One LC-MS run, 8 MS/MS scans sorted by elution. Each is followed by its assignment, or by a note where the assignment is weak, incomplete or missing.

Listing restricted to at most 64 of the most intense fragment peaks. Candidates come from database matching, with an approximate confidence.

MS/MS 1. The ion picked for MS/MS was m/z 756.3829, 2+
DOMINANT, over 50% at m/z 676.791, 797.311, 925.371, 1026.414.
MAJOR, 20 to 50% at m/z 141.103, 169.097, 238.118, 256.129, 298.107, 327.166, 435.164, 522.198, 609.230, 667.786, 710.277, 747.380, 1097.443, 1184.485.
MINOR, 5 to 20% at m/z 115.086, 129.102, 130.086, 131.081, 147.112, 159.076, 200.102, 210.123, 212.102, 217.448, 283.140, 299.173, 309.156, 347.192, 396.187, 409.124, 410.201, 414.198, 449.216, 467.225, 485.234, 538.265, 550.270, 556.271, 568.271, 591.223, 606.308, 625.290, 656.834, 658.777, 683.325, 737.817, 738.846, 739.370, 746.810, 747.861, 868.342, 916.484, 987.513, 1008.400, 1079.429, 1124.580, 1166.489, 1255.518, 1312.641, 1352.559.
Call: AQTSHANLRADAEK (probable)
Calculated mass: 1510.7488 Da
Bonds covered: 7 of 13
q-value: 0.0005
Precursor neutral mass: 1510.751 Da
What each peak is: 129.102 -> y_1-18; 130.086 -> y_1-17; 147.112 -> y_1; 200.102 -> b_2; 283.140 -> b_3-18; 347.192 -> y_3; 606.308 -> y_11(2+); 656.834 -> y_12(2+); 683.325 -> b_13(2+); 747.380 -> precursor-18(2+); 747.861 -> precursor-17(2+); 916.484 -> y_8; 987.513 -> y_9; 1124.580 -> y_10; 1312.641 -> y_12

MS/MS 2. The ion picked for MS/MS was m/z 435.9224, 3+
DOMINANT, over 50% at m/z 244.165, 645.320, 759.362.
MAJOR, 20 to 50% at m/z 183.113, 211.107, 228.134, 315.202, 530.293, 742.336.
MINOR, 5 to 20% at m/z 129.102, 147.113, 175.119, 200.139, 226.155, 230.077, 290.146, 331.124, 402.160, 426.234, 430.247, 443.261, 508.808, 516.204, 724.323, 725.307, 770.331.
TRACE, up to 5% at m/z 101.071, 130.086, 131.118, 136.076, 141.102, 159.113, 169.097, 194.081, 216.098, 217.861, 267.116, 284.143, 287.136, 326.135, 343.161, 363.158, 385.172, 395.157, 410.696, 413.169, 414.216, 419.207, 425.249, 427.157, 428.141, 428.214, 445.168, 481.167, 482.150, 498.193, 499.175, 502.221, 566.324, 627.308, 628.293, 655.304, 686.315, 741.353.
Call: RIHIKRPDDR (probable)
Calculated mass: 1304.7426 Da
Bonds covered: 3 of 9
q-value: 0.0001
Precursor neutral mass: 1304.745 Da
What each peak is: 175.119 -> y_1; 290.146 -> y_2; 430.247 -> precursor-17(3+); 502.221 -> y_4; 508.808 -> b_8(2+); 566.324 -> b_9(2+)
Probably mixed in: LNDSQAPK, 2+, precursor 436.73. Ions: 147.113 -> y_1; 228.134 -> b_2; 244.165 -> y_2; 315.202 -> y_3; 343.161 -> b_3; 443.261 -> y_4; 530.293 -> y_5; 645.320 -> y_6; 759.362 -> y_7

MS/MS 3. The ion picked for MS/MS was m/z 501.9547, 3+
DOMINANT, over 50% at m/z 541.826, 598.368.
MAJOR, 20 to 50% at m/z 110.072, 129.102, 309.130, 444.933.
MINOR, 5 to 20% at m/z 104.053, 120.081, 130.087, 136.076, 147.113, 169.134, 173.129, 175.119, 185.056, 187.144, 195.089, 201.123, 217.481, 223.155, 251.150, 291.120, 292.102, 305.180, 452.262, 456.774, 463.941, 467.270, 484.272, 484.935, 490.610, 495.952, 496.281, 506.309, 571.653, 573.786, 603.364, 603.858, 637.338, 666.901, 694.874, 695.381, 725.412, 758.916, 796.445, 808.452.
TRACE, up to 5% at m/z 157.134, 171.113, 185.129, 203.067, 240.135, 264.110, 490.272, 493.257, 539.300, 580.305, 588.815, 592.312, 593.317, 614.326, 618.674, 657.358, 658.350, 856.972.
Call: NGHLAVVAPRLNSR (probable)
Calculated mass: 1502.8430 Da
Bonds covered: 7 of 13
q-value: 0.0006
Precursor neutral mass: 1502.842 Da
What each peak is: 110.072 -> H immonium; 157.134 -> int LA-28; 171.113 -> int AV; 175.119 -> y_1; 185.129 -> int LA; 195.089 -> int GH; 223.155 -> int HL-28; 251.150 -> int HL; 291.120 -> b_3-18; 292.102 -> b_3-17; 309.130 -> b_3; 444.933 -> y_12(3+); 456.774 -> y_8(2+); 463.941 -> y_13(3+); 493.257 -> b_5; 495.952 -> precursor-18(3+); 496.281 -> precursor-17(3+); 506.309 -> y_9(2+); 541.826 -> y_10(2+); 592.312 -> b_6; 598.368 -> y_11(2+); 666.901 -> y_12(2+); 725.412 -> y_6-17; 796.445 -> y_7-17

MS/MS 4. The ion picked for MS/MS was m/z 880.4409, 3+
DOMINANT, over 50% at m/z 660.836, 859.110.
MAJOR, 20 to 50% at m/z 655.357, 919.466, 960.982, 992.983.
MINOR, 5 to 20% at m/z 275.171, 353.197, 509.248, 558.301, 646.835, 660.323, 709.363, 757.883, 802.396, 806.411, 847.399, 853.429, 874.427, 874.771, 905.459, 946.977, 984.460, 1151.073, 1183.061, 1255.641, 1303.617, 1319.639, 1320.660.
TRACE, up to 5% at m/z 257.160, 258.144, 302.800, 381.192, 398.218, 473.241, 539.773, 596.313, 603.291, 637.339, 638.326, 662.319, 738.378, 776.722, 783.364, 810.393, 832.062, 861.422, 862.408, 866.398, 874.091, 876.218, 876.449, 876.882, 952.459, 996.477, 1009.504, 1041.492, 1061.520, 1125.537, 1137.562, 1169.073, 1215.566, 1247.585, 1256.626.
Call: VPDRGGRPNEIEPPPPEM(+15.99)PPWQK (probable)
Calculated mass: 2638.2962 Da
Bonds covered: 11 of 22
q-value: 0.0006
Precursor neutral mass: 2638.301 Da
What each peak is: 257.160 -> y_2-18; 258.144 -> y_2-17; 275.171 -> y_2; 381.192 -> int PPW; 509.248 -> int PPWQ; 539.773 -> b_10(2+); 558.301 -> y_4; 596.313 -> b_11(2+); 603.291 -> y_10-17(2+); 638.326 -> y_5-17; 655.357 -> y_5; 660.323 -> y_11(2+); 660.836 -> b_12(2+); 709.363 -> b_13(2+); 757.883 -> b_14(2+); 776.722 -> y_20(3+); 802.396 -> y_6; 806.411 -> b_15(2+); 859.110 -> precursor-64(3+); 874.427 -> precursor-18(3+); 874.771 -> precursor-17(3+); 919.466 -> b_17(2+); 984.460 -> b_18-17(2+); 992.983 -> b_18(2+); 1041.492 -> b_19(2+); 1061.520 -> b_10-17; 1125.537 -> y_9; 1183.061 -> b_21(2+); 1255.641 -> y_11-64; 1303.617 -> b_12-17; 1319.639 -> y_11; 1320.660 -> b_12

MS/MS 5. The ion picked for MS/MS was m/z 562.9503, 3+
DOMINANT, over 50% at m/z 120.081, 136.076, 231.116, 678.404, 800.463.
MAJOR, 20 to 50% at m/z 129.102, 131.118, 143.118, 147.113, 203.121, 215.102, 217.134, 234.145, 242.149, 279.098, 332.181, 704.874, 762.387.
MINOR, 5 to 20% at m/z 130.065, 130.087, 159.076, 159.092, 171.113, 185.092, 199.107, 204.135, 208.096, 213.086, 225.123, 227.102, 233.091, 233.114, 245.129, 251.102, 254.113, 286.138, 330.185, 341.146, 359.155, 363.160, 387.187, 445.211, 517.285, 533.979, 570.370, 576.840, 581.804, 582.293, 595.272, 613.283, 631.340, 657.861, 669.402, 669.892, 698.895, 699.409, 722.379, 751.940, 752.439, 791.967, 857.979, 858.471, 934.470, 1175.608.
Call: YDFVEVRSGLTADSK (confident)
Calculated mass: 1685.8261 Da
Bonds covered: 7 of 14
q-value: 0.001
Precursor neutral mass: 1685.829 Da
What each peak is: 120.081 -> F immonium; 129.102 -> y_1-18; 130.087 -> y_1-17; 136.076 -> Y immonium; 147.113 -> y_1; 234.145 -> y_2; 251.102 -> a_2; 279.098 -> b_2; 517.285 -> y_10(2+); 581.804 -> y_11(2+); 631.340 -> y_12(2+); 704.874 -> y_13(2+); 762.387 -> y_14(2+)

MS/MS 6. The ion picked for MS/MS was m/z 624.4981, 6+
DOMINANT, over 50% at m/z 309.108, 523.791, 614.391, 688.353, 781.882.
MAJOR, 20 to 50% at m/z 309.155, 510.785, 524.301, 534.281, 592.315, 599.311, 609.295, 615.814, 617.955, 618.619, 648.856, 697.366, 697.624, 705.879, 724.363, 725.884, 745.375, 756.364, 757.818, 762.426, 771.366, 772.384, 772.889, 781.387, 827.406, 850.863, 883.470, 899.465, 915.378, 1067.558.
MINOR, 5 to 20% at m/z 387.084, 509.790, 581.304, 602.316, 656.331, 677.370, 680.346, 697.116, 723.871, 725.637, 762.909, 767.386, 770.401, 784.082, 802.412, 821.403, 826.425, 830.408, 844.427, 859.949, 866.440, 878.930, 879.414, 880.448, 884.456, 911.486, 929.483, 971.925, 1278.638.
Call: QNKPTGFALGSIEGRVAIHYINPPNPAKDNFTFK (possible)
Precursor neutral mass: 3740.945 Da
What each peak is: 309.155 -> int NPP; 534.281 -> y_9(2+); 599.311 -> b_12-17(2+); 609.295 -> b_6-17; 656.331 -> y_5; 688.353 -> y_12(2+); 745.375 -> y_13(2+); 756.364 -> b_7-17; 770.401 -> b_15-17(2+); 771.366 -> y_6; 826.425 -> b_8-18; 827.406 -> b_8-17; 844.427 -> b_8; 899.465 -> y_7; 911.486 -> b_18-18(2+); 1067.558 -> y_9; 1278.638 -> y_11

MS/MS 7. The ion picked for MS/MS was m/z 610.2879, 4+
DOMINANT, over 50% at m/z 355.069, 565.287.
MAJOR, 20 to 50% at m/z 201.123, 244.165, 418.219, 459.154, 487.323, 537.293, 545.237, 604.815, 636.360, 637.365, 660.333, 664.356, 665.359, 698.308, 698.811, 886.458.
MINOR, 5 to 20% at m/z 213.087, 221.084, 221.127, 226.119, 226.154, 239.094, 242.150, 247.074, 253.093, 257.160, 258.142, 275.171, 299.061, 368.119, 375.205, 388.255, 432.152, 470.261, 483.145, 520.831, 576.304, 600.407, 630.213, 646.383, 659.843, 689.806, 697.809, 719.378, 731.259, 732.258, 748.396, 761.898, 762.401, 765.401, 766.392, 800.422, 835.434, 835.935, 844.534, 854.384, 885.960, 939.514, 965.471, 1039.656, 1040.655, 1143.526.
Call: MDINAPDMDVQGPDWHLKMPK (probable)
Calculated mass: 2437.1229 Da
Bonds covered: 7 of 20
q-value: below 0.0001
Precursor neutral mass: 2437.122 Da
What each peak is: 226.154 -> y_2-18; 244.165 -> y_2; 247.074 -> b_2; 375.205 -> y_3; 470.261 -> y_7(2+); 545.237 -> b_5; 576.304 -> y_9(2+); 604.815 -> y_10(2+); 659.843 -> y_11-18(2+); 660.333 -> y_11-17(2+); 939.514 -> y_7

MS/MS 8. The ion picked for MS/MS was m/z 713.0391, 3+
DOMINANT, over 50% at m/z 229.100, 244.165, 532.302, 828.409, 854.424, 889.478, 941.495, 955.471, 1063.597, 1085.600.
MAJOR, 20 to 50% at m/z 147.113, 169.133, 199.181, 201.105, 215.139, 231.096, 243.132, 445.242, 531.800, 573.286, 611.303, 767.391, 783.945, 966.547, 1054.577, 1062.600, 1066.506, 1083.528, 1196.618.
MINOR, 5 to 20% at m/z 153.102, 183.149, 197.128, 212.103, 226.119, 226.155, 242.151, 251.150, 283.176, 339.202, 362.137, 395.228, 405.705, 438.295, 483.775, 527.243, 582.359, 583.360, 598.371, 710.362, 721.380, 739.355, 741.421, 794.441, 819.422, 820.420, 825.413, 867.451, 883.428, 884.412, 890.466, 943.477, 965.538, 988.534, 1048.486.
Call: KESDLPSAILQTSGVSEFTK (confident)
Calculated mass: 2136.0950 Da
Bonds covered: 10 of 19
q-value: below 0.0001
Precursor neutral mass: 2136.095 Da
What each peak is: 147.113 -> y_1; 395.228 -> y_3; 405.705 -> b_8-18(2+); 573.286 -> b_5; 611.303 -> y_5; 739.355 -> b_7-18; 767.391 -> y_7; 828.409 -> b_8; 854.424 -> y_8; 941.495 -> b_9; 955.471 -> y_9; 1054.577 -> b_10; 1066.506 -> y_10-17; 1083.528 -> y_10; 1196.618 -> y_11

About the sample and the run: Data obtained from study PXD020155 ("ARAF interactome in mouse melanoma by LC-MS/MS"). Organism(s): Mus musculus. Sample details: strain: NRAS-mutated mouse melanoma cells; material: cultured melanoma cells; medium: HAM F-12 with 10% fetal bovine serum; extract: anti-ARAF immunoprecipitation, on-bead tryptic digest. Enzyme: trypsin. Instrument and fragmentation method: Q Exactive HF-X, HCD.